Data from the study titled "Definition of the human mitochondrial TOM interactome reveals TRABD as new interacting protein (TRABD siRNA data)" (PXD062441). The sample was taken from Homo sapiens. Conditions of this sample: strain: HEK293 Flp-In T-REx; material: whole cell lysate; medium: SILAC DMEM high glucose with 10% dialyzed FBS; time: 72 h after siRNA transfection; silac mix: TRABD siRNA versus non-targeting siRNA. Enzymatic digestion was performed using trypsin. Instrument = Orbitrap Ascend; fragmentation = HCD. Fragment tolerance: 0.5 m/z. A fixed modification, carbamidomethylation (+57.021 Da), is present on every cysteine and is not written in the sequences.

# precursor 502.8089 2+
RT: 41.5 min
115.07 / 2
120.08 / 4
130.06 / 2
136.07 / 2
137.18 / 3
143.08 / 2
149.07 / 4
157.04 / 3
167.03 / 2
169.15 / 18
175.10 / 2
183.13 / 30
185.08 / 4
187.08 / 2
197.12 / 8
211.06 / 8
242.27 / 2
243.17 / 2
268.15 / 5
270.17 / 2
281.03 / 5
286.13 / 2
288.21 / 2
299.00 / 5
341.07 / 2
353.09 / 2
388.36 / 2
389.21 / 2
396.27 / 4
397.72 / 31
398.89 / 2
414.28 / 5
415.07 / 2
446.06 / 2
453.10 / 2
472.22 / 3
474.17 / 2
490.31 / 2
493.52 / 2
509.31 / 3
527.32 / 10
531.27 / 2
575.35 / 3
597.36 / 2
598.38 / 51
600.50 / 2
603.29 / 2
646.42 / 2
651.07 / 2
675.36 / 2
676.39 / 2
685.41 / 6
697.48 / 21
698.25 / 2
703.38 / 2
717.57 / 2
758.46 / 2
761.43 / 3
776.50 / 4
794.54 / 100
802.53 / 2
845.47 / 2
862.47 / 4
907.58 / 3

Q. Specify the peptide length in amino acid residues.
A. Residue count: 9.

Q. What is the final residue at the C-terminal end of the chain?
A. Arginine, written R.

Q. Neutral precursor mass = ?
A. 1003.603 Da, i.e. (m/z − 1.00728) × 2.

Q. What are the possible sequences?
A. PLPVALQTR[Label:13C(6)15N(4)]
How sure: confident

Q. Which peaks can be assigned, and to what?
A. 183.13 [a2]; 185.08 [y1]; 211.06 [b2]; 268.15 [y2-H2O]; 396.27 [y3-H2O]; 397.72 [y7++]; 414.28 [y3]; 509.31 [y4-H2O]; 527.32 [y4]; 598.38 [y5]; 697.48 [y6]; 776.50 [y7-H2O]; 794.54 [y7]; 907.58 [y8]

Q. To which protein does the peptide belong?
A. Polyglutamine-binding protein 1 (PQBP1, O60828), residues 2 to 10.

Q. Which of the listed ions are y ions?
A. y1, y3, y4, y5, y6, y7 and y8.

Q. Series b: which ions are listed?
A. b2.

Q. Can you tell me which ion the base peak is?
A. The signal at m/z 794.54 corresponds to y7, namely the last 7 residues (PVALQTR), charge 1+.